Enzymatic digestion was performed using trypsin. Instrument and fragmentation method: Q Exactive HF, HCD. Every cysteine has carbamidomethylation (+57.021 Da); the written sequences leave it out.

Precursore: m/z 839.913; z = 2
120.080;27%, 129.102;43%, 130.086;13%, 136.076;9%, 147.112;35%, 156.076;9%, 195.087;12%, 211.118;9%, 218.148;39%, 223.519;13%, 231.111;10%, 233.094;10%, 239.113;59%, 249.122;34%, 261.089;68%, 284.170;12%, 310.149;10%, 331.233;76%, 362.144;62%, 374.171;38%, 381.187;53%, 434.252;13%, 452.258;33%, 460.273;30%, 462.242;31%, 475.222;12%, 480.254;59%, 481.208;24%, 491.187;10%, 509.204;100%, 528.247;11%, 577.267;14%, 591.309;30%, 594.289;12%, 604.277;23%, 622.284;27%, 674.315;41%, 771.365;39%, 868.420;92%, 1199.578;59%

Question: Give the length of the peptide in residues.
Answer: Residues: 16.

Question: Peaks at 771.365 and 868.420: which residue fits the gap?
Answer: The gap amounts to 97.055; the matching residue is proline (P) at residue mass 97.053.

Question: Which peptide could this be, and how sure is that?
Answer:
1) HTAAVPFSPPPPSDMK (0.98)

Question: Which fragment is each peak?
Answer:
120.080 → immonium F
129.102 → y1-H2O
130.086 → y1-NH3
147.112 → y1
211.118 → a2
239.113 → b2
310.149 → b3
381.187 → b4
452.258 → a5
462.242 → b5-H2O
480.254 → b5
577.267 → y5
591.309 → b12-H2O 2+
674.315 → y6
771.365 → y7
868.420 → y8
1199.578 → y11